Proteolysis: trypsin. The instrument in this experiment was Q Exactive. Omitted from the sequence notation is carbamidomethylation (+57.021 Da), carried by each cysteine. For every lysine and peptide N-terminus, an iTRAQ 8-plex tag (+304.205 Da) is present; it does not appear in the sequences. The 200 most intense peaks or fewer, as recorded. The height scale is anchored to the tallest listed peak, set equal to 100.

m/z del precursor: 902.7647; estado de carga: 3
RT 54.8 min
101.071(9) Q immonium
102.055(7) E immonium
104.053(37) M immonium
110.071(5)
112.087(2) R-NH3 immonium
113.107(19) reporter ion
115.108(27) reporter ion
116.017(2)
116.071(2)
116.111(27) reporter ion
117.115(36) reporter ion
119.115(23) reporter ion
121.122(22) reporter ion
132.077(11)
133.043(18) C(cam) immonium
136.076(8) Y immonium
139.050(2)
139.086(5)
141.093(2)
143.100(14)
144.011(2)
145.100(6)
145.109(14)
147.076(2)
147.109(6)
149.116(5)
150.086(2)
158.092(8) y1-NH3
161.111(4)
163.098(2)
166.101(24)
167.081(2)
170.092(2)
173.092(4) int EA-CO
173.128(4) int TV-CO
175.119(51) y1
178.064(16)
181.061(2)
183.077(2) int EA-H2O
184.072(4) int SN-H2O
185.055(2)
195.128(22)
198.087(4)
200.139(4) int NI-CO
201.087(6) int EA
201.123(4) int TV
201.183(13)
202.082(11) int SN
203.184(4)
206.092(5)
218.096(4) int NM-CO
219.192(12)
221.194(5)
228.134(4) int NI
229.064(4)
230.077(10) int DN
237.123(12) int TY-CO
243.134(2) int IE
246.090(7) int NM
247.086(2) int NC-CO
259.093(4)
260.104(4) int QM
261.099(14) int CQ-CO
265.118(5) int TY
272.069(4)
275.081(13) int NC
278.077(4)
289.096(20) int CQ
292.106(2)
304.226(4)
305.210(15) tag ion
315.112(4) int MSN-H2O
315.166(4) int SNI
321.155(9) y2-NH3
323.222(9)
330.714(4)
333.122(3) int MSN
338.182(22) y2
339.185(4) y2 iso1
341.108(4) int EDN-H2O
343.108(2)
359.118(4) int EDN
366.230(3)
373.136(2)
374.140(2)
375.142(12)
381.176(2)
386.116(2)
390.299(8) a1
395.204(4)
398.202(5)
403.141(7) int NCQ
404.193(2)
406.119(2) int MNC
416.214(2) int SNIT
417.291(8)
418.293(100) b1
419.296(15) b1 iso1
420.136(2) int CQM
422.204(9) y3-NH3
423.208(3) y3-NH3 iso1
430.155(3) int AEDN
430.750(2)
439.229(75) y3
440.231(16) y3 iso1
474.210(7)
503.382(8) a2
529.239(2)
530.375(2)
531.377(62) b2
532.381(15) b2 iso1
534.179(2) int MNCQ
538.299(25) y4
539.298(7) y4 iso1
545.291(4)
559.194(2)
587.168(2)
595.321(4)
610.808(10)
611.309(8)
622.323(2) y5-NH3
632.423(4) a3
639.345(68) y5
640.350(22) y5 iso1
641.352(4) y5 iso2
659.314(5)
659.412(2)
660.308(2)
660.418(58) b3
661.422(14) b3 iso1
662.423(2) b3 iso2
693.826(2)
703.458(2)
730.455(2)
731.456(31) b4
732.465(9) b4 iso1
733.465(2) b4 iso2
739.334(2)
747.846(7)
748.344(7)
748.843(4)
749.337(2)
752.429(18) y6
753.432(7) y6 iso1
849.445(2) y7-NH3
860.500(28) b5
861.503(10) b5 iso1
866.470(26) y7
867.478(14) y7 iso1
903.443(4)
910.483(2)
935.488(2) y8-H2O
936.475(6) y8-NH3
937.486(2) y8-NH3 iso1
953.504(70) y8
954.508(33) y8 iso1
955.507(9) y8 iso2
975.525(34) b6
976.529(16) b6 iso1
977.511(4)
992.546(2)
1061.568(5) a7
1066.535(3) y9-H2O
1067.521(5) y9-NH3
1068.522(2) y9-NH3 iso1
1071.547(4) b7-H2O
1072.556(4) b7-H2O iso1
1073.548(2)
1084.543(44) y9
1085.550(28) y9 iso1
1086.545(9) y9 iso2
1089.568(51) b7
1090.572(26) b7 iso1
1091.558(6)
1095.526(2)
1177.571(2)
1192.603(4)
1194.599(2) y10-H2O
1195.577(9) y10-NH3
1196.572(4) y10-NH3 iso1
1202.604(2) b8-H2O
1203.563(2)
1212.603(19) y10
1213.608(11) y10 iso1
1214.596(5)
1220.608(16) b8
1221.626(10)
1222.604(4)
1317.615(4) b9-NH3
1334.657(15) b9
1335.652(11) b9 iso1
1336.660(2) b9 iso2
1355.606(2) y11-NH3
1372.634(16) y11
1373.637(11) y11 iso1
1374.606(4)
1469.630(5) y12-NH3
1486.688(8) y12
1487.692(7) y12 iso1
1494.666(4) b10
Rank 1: LIEAEDNMNCQMSNITVTYR
Match confidence: 0.99
Modifications: only the fixed ones
Formula: C105[13C]7H184N31[15N]O39S3
Monoisotopic mass: 2705.2766 Da
Precursor error: -1.6 ppm
Bonds covered: 19 of 19
Order not fixed by the main ion series: none